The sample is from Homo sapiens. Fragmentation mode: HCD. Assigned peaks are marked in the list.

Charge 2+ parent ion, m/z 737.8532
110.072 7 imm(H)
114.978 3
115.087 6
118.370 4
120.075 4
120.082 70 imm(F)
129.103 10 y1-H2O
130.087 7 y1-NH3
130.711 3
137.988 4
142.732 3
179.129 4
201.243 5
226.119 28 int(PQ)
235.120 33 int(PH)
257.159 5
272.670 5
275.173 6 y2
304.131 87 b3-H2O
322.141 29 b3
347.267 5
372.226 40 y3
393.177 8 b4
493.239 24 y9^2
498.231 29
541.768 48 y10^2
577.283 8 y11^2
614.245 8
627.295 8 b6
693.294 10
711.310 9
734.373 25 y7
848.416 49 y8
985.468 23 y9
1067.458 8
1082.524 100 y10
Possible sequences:
- SSFAPHNSSTSPQK 99%
Molecular formula: C62H95N19O23